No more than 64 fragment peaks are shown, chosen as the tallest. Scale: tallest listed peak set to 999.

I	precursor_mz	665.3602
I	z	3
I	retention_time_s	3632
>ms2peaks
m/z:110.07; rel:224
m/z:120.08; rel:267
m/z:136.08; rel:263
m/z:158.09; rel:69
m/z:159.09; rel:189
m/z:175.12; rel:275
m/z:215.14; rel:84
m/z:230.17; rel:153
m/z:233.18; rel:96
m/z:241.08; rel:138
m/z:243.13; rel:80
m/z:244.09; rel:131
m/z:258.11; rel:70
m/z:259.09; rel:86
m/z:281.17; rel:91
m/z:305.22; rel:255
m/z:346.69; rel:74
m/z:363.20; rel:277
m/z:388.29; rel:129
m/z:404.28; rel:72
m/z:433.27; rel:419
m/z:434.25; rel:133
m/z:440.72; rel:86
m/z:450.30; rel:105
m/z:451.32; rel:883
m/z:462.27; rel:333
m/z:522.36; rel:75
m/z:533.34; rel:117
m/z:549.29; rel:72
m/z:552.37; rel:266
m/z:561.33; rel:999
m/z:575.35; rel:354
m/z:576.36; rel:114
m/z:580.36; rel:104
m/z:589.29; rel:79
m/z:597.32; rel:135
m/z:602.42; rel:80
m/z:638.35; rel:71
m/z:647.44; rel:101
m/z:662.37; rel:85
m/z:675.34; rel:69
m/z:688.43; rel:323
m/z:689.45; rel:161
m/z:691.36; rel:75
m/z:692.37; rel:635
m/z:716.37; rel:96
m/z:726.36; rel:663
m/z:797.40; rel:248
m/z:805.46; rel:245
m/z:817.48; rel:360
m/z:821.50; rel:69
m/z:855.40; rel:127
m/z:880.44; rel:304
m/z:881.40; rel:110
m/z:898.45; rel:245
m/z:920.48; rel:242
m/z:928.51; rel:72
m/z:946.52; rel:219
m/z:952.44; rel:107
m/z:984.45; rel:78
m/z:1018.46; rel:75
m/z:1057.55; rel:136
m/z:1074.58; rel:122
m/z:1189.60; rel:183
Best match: [TMTpro]-QQMLDQEELLVSTR
Confidence: firm, 99%
PTMs: a TMTpro tag on the N-terminus | Formula: C78[13C]7H145N21[15N]2O29S | Calculated monoisotopic mass: 1993.0475 Da | Explained intensity: 50% | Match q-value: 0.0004 | Protein: Kinesin heavy chain isoform 5A (KIF5A, Q12840) | Position in protein: 447-460 | Precursor neutral mass: 1993.059 Da
Matched peaks: y1-NH3 = 158.09; y1 = 175.12; int EL-CO = 215.14; int EE-H2O = 241.08; int EL = 243.13; int DQ = 244.09; int QE = 258.11; int EE = 259.09; intact tag = 305.22; y3 = 363.20; b1 = 433.27; y4 = 462.27; a2 = 533.34; b2 = 561.33; y5 = 575.35; b3-NH3 = 675.34; y6 = 688.43; b3 = 692.37; b4 = 805.46; y7 = 817.48; b5 = 920.48; y8-H2O = 928.51; y8 = 946.52; y9-NH3 = 1057.55; y9 = 1074.58; y10 = 1189.60

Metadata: The sample derives from Homo sapiens. Recorded for this sample: material: cells. Enzyme: trypsin. Fragmentation technique: HCD.